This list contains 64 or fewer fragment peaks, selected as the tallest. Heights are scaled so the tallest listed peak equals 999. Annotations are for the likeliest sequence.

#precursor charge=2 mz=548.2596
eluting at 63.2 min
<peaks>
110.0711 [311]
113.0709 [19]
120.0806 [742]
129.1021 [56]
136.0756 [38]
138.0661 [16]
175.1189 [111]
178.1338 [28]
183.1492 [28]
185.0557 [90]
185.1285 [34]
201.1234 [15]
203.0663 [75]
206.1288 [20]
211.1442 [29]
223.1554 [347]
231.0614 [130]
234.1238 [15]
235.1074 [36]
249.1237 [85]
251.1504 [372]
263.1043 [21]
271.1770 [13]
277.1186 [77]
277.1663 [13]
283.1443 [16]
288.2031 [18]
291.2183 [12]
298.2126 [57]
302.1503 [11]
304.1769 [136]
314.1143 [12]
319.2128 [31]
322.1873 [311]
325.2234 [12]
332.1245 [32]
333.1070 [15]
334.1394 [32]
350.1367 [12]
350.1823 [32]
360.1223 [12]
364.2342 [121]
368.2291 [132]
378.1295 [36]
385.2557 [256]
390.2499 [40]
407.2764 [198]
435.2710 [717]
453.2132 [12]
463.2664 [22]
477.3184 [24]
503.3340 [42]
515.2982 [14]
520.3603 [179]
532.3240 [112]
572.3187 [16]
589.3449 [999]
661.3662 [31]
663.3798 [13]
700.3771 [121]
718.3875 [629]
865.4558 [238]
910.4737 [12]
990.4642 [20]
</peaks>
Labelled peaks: 175.1189 = y1; 288.2031 = y2; 385.2557 = y3; 532.3240 = y4; 589.3449 = y5; 718.3875 = y6; 865.4558 = y7; 231.0614 = b2; 378.1295 = b3; 271.1770 = y2-NH3; 368.2291 = y3-NH3; 515.2982 = y4-NH3; 572.3187 = y5-NH3; 700.3771 = y6-H2O; 360.1223 = b3-H2O; 203.0663 = a2; 350.1367 = a3; 183.1492 = int. PL-CO; 211.1442 = int. PL; 235.1074 = int. DF-CO; 249.1237 = int. FE-CO; 263.1043 = int. DF; 277.1186 = int. FE; 302.1503 = int. GFP; 334.1394 = int. FEG; 120.0806 = imm. F
Proposed peptide: DDFEGFPLR
Confidence in the match: 99%
Elemental formula: C50H70N12O16
Monoisotopic mass: 1094.5033 Da
Precursor error: +1.3 ppm
Backbone bonds with an ion: 7 of 8
Neutral mass: 1094.505 Da
Specificity: one end was not made by the enzyme

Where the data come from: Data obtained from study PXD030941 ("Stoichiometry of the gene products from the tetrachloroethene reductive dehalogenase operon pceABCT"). The enzyme used for digestion was trypsin. Acquired on Orbitrap Exploris 480.